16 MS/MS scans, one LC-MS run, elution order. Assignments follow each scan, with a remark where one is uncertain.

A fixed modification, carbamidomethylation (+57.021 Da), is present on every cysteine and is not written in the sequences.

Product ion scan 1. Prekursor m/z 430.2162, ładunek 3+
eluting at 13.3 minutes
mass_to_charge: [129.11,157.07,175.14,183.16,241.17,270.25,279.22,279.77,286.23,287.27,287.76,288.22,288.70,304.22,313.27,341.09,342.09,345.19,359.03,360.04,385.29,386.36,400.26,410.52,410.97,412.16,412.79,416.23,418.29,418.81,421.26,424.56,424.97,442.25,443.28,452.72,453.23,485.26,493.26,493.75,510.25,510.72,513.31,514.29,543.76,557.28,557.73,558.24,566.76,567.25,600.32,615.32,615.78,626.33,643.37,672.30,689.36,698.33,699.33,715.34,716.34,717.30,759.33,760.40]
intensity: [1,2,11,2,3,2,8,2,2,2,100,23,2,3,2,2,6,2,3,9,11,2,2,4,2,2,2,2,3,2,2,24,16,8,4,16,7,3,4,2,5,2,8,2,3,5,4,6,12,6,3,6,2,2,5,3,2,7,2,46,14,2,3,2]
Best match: RLDGASDNRER
Assignment confidence: 99%
Mods: none | Formula: C49H85N21O20 | Theoretical neutral mass: 1287.6280 Da
Annotation:
y(1): 175.14
y(2): 304.22
y(4)²⁺: 287.76
y(5): 689.36
y(5)²⁺: 345.19
y(8)²⁺: 452.72
y(9)²⁺: 510.25
y(10)²⁺: 566.76
b(2): 270.25
b(3): 385.29
b(4): 442.25
b(5): 513.31
b(6): 600.32
b(7): 715.34
b(9)²⁺: 493.26
b(7)-NH3: 698.33
b(3) iso1: 386.36
b(5) iso1: 514.29
b(7)-NH3 iso1: 699.33
b(7) iso1: 716.34

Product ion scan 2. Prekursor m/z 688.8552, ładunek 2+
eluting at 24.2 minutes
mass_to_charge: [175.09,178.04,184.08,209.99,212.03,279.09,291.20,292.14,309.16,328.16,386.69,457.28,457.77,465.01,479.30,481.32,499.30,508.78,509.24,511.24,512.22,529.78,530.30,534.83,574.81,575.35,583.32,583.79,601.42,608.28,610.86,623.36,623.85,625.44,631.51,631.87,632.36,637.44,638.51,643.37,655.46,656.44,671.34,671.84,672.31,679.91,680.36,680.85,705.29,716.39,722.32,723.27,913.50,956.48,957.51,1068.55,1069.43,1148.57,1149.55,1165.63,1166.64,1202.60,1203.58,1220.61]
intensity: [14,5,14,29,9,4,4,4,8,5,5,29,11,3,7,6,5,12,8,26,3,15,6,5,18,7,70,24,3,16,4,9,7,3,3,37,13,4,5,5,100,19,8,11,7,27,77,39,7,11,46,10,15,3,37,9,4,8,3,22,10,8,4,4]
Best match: NPPPNSDPNLRR
Assignment confidence: 90%
Mods: none | Formula: C57H93N21O19 | Theoretical neutral mass: 1375.6957 Da
Annotation:
y(1): 175.09
y(5): 655.46
y(9): 1068.55
y(9)²⁺: 534.83
y(10): 1165.63
y(10)²⁺: 583.32
y(11)²⁺: 631.87
b(2): 212.03
b(3): 309.16
b(7): 722.32
b(11): 1202.60
y(5)-H2O: 637.44
y(5)-NH3: 638.51
y(10)-NH3: 1148.57
b(3)-H2O: 291.20
b(7)-NH3: 705.29
a(2): 184.08
parent-H2O²⁺: 679.91
y(5) iso1: 656.44
b(7) iso1: 723.27
y(9) iso1: 1069.43
y(10)-NH3 iso1: 1149.55
y(10) iso1: 1166.64
b(11) iso1: 1203.58

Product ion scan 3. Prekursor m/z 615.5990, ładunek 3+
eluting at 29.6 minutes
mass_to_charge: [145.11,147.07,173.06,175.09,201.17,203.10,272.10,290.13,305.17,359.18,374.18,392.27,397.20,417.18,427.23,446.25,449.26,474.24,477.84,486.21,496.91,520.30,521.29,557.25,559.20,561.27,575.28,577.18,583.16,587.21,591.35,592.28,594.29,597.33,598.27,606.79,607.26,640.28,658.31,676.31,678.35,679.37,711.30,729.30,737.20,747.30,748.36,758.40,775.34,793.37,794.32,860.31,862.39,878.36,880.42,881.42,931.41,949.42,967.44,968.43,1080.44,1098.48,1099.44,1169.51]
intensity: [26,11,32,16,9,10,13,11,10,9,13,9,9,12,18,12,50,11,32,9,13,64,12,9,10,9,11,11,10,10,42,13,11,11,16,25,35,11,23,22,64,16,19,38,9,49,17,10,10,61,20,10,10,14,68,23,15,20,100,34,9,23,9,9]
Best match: TAEDSTAAMSSDSAAGSSAK
Assignment confidence: 99%
Mods: none | Formula: C70H117N21O35S | Theoretical neutral mass: 1843.7742 Da
Annotation:
y(1): 147.07
y(3): 305.17
y(4): 392.27
y(5): 449.26
y(6): 520.30
y(7): 591.35
y(8): 678.35
y(9): 793.37
y(9)²⁺: 397.20
y(10): 880.42
y(11): 967.44
y(12): 1098.48
y(13): 1169.51
b(2): 173.06
b(4): 417.18
b(7): 676.31
b(8): 747.30
b(9): 878.36
y(2)-NH3: 201.17
y(9)-H2O: 775.34
y(10)-H2O: 862.39
y(11)-H2O: 949.42
y(12)-H2O: 1080.44
b(5)-H2O: 486.21
b(6)-H2O: 587.21
b(7)-H2O: 658.31
b(8)-H2O: 729.30
b(9)-H2O: 860.31
b(10)-H2O²⁺: 474.24
b(12)-H2O²⁺: 575.28
a(2): 145.11
y(4)-H2O or b(8)²⁺: 374.18
y(6) iso1: 521.29
y(7) iso1: 592.28
y(8) iso1: 679.37
b(8) iso1: 748.36
y(9) iso1: 794.32
y(10) iso1: 881.42
y(11) iso1: 968.43
y(12) iso1: 1099.44

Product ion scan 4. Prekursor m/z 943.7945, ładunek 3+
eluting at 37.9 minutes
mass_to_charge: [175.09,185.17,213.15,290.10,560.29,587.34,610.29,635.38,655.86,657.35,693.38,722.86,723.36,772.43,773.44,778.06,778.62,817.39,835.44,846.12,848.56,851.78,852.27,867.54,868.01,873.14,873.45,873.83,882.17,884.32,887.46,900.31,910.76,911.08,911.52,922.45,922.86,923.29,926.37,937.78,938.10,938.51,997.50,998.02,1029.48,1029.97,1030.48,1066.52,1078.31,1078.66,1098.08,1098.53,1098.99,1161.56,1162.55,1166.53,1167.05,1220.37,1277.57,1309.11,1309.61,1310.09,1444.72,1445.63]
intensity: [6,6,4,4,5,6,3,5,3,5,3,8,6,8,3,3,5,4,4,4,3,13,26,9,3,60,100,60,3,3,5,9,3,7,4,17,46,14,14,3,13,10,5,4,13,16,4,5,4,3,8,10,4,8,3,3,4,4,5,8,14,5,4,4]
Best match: VLPGMHHPIQM(ox)KPADSEKNNAVEDR
Assignment confidence: 90%
Mods: oxidation on M11 | Formula: C119H193N37O39S2 | Theoretical neutral mass: 2828.3698 Da
Annotation:
y(1): 175.09
y(2): 290.10
y(7): 817.39
y(10): 1161.56
y(13): 1444.72
y(13)²⁺: 722.86
y(18)²⁺: 1029.97
y(19)²⁺: 1098.08
y(20)²⁺: 1166.53
y(23)²⁺: 1309.61
y(23)³⁺: 873.45
b(2): 213.15
b(6): 635.38
b(7): 772.43
b(12)²⁺: 693.38
a(2): 185.17
y(15)-H2O²⁺ or y(15)-NH3²⁺: 851.78
y(23)-H2O³⁺ or y(23)-NH3³⁺: 867.54
parent-H2O³⁺: 938.10
b(7) iso1: 773.44
y(10) iso1: 1162.55
y(13) iso1: 1445.63

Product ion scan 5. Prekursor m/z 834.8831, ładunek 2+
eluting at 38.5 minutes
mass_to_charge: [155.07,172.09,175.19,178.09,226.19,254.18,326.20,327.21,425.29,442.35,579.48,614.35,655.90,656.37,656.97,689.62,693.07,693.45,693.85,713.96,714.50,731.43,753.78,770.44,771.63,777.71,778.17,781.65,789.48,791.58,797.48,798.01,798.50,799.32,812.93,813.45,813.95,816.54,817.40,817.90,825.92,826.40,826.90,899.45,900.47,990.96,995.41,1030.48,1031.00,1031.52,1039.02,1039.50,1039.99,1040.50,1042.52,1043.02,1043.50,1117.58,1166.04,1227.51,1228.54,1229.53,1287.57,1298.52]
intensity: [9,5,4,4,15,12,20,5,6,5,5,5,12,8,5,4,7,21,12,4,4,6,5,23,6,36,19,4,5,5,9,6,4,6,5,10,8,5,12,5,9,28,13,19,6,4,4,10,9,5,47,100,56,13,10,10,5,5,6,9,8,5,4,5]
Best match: LRTAPGMGDQSGCYR
Assignment confidence: 90%
Mods: only the fixed ones | Formula: C67H109N23O23S2 | Theoretical neutral mass: 1667.7508 Da
Annotation:
y(1): 175.19
y(6): 770.44
y(11): 1227.51
y(11)²⁺: 614.35
y(12): 1298.52
b(4): 442.35
b(9): 899.45
b(4)-NH3: 425.29
b(6)-NH3: 579.48
parent-H2O²⁺: 825.92
y(6) iso1: 771.63
b(9) iso1: 900.47
y(11) iso1: 1228.54

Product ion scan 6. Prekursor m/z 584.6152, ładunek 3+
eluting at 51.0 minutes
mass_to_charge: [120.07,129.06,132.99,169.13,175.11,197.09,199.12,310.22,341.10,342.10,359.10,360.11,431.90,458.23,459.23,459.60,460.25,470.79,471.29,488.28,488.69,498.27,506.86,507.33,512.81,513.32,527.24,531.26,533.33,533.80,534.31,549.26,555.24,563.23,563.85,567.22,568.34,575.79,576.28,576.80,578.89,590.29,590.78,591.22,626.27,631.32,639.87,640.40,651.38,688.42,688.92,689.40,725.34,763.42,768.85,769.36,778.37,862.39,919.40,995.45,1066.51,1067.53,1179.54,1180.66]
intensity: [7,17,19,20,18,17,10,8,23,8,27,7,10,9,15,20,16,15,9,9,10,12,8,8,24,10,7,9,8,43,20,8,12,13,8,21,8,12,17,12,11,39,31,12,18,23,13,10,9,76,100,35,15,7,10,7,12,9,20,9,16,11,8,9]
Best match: ESCPVIFGHVQGHER
Assignment confidence: 99%
Mods: only the fixed ones | Formula: C75H114N24O23S | Theoretical neutral mass: 1750.8209 Da
Annotation:
y(1): 175.11
y(4): 498.27
y(5): 626.27
y(6): 725.34
y(7): 862.39
y(7)²⁺: 431.90
y(8): 919.40
y(8)²⁺: 460.25
y(9): 1066.51
y(9)²⁺: 533.80
y(10): 1179.54
y(10)²⁺: 590.29
y(11)²⁺: 639.87
y(12)²⁺: 688.42
y(13)²⁺: 768.85
y(13)³⁺: 512.81
b(10)²⁺: 563.85
b(2)-H2O: 199.12
b(3)-H2O: 359.10
parent-H2O³⁺: 578.89
immonium F: 120.07
b(3)-H2O iso1: 360.11
y(9) iso1: 1067.53

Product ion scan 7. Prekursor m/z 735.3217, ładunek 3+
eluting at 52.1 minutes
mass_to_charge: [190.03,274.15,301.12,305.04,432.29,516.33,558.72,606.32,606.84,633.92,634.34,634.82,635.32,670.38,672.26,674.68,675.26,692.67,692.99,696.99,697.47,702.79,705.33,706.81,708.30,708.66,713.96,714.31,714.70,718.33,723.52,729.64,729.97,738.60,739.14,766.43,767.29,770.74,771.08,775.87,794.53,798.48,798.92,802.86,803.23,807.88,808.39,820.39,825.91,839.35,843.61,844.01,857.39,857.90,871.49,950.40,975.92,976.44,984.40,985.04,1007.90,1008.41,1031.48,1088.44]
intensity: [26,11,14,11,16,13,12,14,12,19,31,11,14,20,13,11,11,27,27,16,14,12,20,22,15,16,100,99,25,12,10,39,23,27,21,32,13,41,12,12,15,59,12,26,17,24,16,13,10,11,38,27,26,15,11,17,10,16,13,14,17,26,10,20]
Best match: (ac)-M(ox)DWVM(ox)KHNGPNDASDGTVR
Assignment confidence: 99%
Mods: acetylation on the N-terminus, oxidation on M1 and oxidation on M5 | Formula: C90H138N28O33S2 | Theoretical neutral mass: 2202.9423 Da
Annotation:
y(2): 274.15
y(4): 432.29
y(6): 634.34
y(7): 705.33
y(8): 820.39
y(10): 1031.48
y(10)²⁺: 516.33
y(11): 1088.44
y(13)²⁺: 670.38
y(15)²⁺: 807.88
y(16)²⁺: 857.39
y(17)²⁺: 950.40
y(18)²⁺: 1008.41
b(1): 190.03
b(2): 305.04
b(8)²⁺: 558.72
b(11)²⁺: 692.67
b(7)-H2O: 984.40
parent-H2O³⁺: 729.64

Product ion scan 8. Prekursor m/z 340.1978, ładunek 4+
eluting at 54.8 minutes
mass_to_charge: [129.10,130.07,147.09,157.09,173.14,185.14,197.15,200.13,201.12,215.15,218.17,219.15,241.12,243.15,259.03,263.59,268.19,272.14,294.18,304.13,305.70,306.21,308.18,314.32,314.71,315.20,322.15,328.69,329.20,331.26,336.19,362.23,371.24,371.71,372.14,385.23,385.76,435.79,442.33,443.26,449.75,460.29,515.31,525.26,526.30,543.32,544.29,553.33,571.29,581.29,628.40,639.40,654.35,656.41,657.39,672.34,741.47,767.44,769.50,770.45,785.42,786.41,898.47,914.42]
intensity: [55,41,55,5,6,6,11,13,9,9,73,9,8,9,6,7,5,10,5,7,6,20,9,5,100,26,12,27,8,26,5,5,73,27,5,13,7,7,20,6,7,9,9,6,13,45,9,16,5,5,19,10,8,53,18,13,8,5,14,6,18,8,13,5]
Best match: KREEILEEIAK
Assignment confidence: 99%
Mods: none | Formula: C59H104N16O20 | Theoretical neutral mass: 1356.7613 Da
Annotation:
y(1): 147.09
y(2): 218.17
y(3): 331.26
y(4): 460.29
b(4): 543.32
b(4)²⁺: 272.14
b(5): 656.41
b(5)²⁺: 328.69
b(6): 769.50
b(6)²⁺: 385.23
b(7): 898.47
b(7)²⁺: 449.75
y(1)-H2O: 129.10
y(2)-H2O: 200.13
y(3)-NH3: 314.32
y(4)-H2O: 442.33
b(2)-NH3: 268.19
b(4)-H2O: 525.26
b(4)-NH3: 526.30
b(5)-NH3: 639.40
a(4): 515.31
b(4) iso1: 544.29
b(5) iso1: 657.39
b(6) iso1: 770.45

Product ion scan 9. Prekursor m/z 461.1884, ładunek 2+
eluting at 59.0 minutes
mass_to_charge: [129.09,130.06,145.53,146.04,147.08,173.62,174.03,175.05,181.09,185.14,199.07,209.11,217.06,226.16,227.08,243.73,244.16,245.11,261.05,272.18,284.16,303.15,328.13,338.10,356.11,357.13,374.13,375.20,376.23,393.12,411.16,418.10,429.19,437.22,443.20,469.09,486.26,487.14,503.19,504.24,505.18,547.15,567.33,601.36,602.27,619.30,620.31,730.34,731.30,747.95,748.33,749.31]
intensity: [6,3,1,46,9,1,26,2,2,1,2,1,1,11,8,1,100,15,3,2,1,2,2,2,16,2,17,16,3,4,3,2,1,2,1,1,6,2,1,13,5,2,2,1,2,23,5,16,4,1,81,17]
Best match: (ac)-MEDEMPK
Assignment confidence: 99%
Mods: acetylation on the N-terminus | Formula: C37H60N8O15S2 | Theoretical neutral mass: 920.3620 Da
Annotation:
y(1): 147.08
y(2): 244.16
y(3): 375.20
y(4): 504.24
y(5): 619.30
y(6): 748.33
b(1): 174.03
b(3): 418.10
y(1)-H2O: 129.09
y(2)-H2O: 226.16
y(4)-H2O: 486.26
y(5)-NH3: 602.27
y(6)-H2O: 730.34
a(1): 146.04
y(3) iso1: 376.23
y(4) iso1: 505.18
y(5) iso1: 620.31
y(6) iso1: 749.31

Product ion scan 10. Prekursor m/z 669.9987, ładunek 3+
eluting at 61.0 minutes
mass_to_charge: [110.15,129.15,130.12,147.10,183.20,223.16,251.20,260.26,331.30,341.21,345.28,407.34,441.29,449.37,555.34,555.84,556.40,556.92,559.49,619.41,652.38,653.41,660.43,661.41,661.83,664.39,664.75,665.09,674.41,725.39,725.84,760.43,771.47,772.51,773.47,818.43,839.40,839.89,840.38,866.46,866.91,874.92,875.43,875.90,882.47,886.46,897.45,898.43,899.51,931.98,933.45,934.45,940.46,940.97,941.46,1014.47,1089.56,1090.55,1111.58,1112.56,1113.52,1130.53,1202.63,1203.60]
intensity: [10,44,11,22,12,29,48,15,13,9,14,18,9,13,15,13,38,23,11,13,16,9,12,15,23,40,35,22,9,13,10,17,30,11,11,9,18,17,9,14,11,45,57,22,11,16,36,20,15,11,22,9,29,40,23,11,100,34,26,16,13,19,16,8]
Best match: KMNGTLDHPDQPDLDAIK
Assignment confidence: 99%
Mods: none | Formula: C85H138N24O30S | Theoretical neutral mass: 2006.9731 Da
Annotation:
y(1): 147.10
y(3): 331.30
y(5): 559.49
y(6): 674.41
y(7): 771.47
y(9): 1014.47
y(10): 1111.58
y(10)²⁺: 556.40
y(17)²⁺: 940.46
b(7): 760.43
b(8): 897.45
b(10)²⁺: 555.34
b(11)²⁺: 619.41
b(13)²⁺: 725.39
b(15)²⁺: 839.40
y(1)-H2O: 129.15
y(8)-NH3: 882.47
y(2) or b(2): 260.26
y(16)²⁺ or b(16)²⁺: 874.92
parent-H2O³⁺: 664.39
immonium H: 110.15
y(7) iso1: 772.51
b(8) iso1: 898.43
y(10) iso1: 1112.56

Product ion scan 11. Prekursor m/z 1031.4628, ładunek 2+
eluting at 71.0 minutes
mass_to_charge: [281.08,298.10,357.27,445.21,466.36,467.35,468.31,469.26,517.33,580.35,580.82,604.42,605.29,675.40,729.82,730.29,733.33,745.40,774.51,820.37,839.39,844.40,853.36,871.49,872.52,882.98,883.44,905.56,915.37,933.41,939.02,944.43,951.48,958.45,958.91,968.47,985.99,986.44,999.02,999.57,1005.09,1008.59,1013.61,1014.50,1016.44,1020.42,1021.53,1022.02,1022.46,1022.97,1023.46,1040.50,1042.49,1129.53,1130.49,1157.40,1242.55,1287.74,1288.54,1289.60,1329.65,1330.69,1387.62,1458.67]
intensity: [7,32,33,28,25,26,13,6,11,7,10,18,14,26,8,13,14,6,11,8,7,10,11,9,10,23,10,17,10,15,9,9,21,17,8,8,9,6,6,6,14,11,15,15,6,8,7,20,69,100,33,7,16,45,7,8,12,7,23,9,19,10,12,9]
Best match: CHFCQSISHMVASCPLK
Assignment confidence: 99%
Mods: only the fixed ones | Formula: C86H136N26O25S4 | Theoretical neutral mass: 2060.9053 Da
Annotation:
y(3): 357.27
y(4): 517.33
y(5): 604.42
y(6): 675.40
y(7): 774.51
y(8): 905.56
y(9): 1042.49
y(10): 1129.53
y(11): 1242.55
y(12): 1329.65
y(15)²⁺: 882.98
y(16)²⁺: 951.48
b(2): 298.10
b(3): 445.21
b(5): 733.33
b(6): 820.37
b(7): 933.41
b(8): 1020.42
b(9): 1157.40
b(10): 1288.54
b(11): 1387.62
b(12): 1458.67
b(14)²⁺: 853.36
b(16)²⁺: 958.45
b(2)-NH3: 281.08
b(7)-H2O: 915.37
parent-H2O²⁺: 1022.46
y(10) iso1: 1130.49
b(10) iso1: 1289.60
y(12) iso1: 1330.69

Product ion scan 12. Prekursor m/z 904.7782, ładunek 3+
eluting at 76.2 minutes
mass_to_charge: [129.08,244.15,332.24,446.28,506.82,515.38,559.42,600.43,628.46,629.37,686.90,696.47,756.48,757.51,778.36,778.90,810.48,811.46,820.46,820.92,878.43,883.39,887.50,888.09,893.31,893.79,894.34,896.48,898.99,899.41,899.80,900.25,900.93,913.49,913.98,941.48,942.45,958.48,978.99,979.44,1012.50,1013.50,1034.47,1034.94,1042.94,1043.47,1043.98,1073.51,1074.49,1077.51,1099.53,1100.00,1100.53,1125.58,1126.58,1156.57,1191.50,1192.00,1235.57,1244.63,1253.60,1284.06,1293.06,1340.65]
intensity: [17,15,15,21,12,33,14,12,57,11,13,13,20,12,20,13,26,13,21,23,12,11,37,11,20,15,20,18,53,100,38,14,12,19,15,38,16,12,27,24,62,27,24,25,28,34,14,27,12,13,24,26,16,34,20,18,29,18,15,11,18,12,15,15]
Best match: KDSALIQMADGNQSQLAMNHLNGQK
Assignment confidence: 99%
Mods: none | Formula: C111H186N36O39S2 | Theoretical neutral mass: 2711.3119 Da
Annotation:
y(3): 332.24
y(4): 446.28
y(5): 559.42
y(6): 696.47
y(7): 810.48
y(8): 941.48
y(9): 1012.50
y(9)²⁺: 506.82
y(10): 1125.58
y(11): 1253.60
y(12): 1340.65
y(15)²⁺: 820.46
y(17)²⁺: 913.49
y(18)²⁺: 978.99
y(19)²⁺: 1043.47
y(20)²⁺: 1099.53
b(2): 244.15
b(5): 515.38
b(6): 628.46
b(7): 756.48
b(8): 887.50
b(9): 958.48
b(10): 1073.51
b(12): 1244.63
b(13)²⁺: 686.90
b(20)²⁺: 1077.51
y(1)-H2O: 129.08
a(6): 600.43
y(22)²⁺ or b(22)²⁺: 1191.50
y(23)²⁺ or y(11)-H2O: 1235.57
parent-H2O³⁺: 898.99
b(6) iso1: 629.37
b(7) iso1: 757.51
y(7) iso1: 811.46
y(8) iso1: 942.45
y(9) iso1: 1013.50
b(10) iso1: 1074.49
y(10) iso1: 1126.58

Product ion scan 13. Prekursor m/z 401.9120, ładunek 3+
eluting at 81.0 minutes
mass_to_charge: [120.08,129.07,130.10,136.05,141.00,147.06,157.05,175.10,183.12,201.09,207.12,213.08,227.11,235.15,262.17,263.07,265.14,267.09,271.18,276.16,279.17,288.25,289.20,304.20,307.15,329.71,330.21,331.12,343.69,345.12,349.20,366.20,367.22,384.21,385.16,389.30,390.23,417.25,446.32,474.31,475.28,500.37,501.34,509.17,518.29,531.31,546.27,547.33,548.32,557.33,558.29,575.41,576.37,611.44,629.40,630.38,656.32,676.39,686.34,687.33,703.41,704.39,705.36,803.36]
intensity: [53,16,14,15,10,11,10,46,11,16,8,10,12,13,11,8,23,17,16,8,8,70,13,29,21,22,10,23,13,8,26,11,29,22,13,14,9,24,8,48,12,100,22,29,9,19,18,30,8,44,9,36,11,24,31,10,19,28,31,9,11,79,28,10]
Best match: RFLGTEVLLR
Assignment confidence: 99%
Mods: none | Formula: C55H94N16O14 | Theoretical neutral mass: 1202.7135 Da
Annotation:
y(1): 175.10
y(2): 288.25
y(4): 500.37
y(5): 629.40
y(6)²⁺: 366.20
b(2): 304.20
b(3): 417.25
b(4): 474.31
b(5): 575.41
b(6): 704.39
b(7): 803.36
y(2)-NH3: 271.18
b(5)-H2O: 557.33
b(5)-H2O²⁺: 279.17
b(6)-H2O: 686.34
a(2): 276.16
a(3): 389.30
a(4): 446.32
immonium F: 120.08
b(4) iso1: 475.28
y(4) iso1: 501.34
b(5)-H2O iso1: 558.29
b(5) iso1: 576.37
y(5) iso1: 630.38
b(6)-H2O iso1: 687.33
b(6) iso1: 705.36

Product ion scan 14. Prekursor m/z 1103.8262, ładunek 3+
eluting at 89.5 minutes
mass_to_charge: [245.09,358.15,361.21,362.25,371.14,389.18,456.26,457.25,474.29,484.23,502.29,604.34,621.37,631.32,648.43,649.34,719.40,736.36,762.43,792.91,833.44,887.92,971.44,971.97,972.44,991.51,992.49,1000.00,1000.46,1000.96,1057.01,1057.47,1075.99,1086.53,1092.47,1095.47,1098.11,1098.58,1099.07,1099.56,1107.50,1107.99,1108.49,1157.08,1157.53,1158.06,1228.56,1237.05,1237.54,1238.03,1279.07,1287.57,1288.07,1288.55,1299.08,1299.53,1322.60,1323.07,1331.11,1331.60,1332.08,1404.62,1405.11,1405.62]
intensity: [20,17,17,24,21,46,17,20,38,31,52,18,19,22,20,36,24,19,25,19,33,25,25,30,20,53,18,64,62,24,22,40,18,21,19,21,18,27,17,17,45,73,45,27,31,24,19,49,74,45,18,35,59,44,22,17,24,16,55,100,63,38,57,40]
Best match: GSDELFSTCVTNGPFIM(ox)SSNSASAANGNDSKK
Assignment confidence: 99%
Mods: oxidation on M17 | Formula: C135H213N39O54S2 | Theoretical neutral mass: 3308.4562 Da
Annotation:
y(3): 362.25
y(6): 648.43
y(7): 762.43
y(8): 833.44
y(10): 991.51
y(15)²⁺: 719.40
y(16)²⁺: 792.91
y(20)²⁺: 1000.00
y(21)²⁺: 1057.47
y(22)²⁺: 1107.99
y(23)²⁺: 1157.53
y(24)²⁺: 1237.54
y(25)²⁺: 1288.07
y(26)²⁺: 1331.11
y(26)³⁺: 887.92
y(27)²⁺: 1405.11
b(4): 389.18
b(5): 502.29
b(6): 649.34
b(7): 736.36
b(4)-H2O: 371.14
b(5)-H2O: 484.23
a(4): 361.21
a(6): 621.37
b(6)-H2O or y(6)-NH3: 631.32
y(19)²⁺ or b(18)-H2O²⁺: 971.44
parent-H2O³⁺: 1098.11
y(10) iso1: 992.49

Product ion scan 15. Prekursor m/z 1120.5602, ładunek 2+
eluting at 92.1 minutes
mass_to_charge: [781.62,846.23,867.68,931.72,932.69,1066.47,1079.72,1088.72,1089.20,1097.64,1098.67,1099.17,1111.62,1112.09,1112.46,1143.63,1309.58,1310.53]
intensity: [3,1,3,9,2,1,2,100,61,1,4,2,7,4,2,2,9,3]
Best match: TSMTEEYRVPDGM(ox)VGLIIGR
Assignment confidence: 60%
Annotation:
y(9): 931.72
y(11): 1143.63
y(14)²⁺: 781.62
b(9): 1097.64
b(11): 1309.58
b(9)-H2O: 1079.72
parent-H2O²⁺: 1111.62
y(9) iso1: 932.69
b(11) iso1: 1310.53

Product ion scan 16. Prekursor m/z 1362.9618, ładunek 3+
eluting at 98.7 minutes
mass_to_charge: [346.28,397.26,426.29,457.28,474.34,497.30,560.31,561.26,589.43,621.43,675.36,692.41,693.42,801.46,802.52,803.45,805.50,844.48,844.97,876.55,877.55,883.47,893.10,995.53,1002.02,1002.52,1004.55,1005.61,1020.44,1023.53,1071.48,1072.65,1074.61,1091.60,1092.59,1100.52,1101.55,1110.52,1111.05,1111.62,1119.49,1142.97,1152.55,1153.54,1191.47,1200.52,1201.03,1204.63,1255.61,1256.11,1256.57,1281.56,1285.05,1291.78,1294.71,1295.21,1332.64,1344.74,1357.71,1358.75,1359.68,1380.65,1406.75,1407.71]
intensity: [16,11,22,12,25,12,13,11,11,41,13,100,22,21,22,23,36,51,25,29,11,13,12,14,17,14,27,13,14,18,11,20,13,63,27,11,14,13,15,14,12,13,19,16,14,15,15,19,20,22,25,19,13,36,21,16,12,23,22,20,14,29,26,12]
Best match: KAPEPEEEIEEVEESEDEGEDPALDSLSQAIAFQQAK
Assignment confidence: 99%
Mods: none | Formula: C173H268N42O72 | Theoretical neutral mass: 4085.8601 Da
Annotation:
y(3): 346.28
y(4): 474.34
y(5): 621.43
y(6): 692.41
y(7): 805.50
y(8): 876.55
y(9): 1004.55
y(10): 1091.60
y(11): 1204.63
y(12): 1291.78
y(13): 1406.75
y(16)²⁺: 844.48
b(4): 426.29
b(9): 1023.53
b(10): 1152.55
b(11): 1281.56
b(12): 1380.65
b(20)²⁺: 1142.97
b(21)²⁺: 1200.52
y(4)-NH3: 457.28
y(6)-NH3: 675.36
y(10)-NH3: 1074.61
b(21)-H2O²⁺: 1191.47
y(6) iso1: 693.42
y(8) iso1: 877.55
y(9) iso1: 1005.61
y(10) iso1: 1092.59
b(10) iso1: 1153.54
y(13) iso1: 1407.71

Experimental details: The sample comes from Homo sapiens. The proteins underwent trypsin digestion. Instrument: Orbitrap Fusion Lumos, HCD. MS2 resolution: low (0.5 m/z tolerance).